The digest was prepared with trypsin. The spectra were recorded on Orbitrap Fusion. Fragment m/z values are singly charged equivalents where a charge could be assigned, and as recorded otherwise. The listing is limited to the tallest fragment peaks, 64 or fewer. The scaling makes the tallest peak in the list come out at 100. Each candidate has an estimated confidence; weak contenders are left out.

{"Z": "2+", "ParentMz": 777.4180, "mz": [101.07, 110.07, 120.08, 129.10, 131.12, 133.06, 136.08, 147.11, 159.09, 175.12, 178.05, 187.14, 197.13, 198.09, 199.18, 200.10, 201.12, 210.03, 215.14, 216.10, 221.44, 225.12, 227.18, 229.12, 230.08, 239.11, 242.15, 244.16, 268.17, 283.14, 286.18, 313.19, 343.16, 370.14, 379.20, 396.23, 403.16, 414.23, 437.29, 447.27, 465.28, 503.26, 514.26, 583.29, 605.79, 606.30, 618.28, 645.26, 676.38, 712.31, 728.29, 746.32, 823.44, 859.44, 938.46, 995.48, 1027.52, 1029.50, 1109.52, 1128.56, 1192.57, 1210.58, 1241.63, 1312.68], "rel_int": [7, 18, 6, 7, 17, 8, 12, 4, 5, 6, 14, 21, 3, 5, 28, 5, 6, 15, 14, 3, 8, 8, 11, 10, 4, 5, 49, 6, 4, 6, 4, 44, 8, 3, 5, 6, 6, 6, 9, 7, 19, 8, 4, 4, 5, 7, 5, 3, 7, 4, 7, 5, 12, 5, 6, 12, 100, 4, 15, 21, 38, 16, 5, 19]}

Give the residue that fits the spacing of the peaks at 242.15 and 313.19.
The separation is 71.04, consistent with alanine (A) at residue mass 71.04.

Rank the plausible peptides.
LQALTPAQLDEAQR
Estimated confidence: very high, 99%

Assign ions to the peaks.
immonium Q = 101.07, y1 = 175.12, b2-NH3 = 225.12, b2 = 242.15, internal-ALT-H2O = 268.17, internal-ALT = 286.18, b3 = 313.19, internal-QALT = 414.23, y4 = 503.26, y9(2+) = 514.26, y5 = 618.28, y7 = 859.44, y9 = 1027.52, y10 = 1128.56, y11 = 1241.63, y12 = 1312.68

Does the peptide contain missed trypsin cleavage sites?
Missed cleavages: none.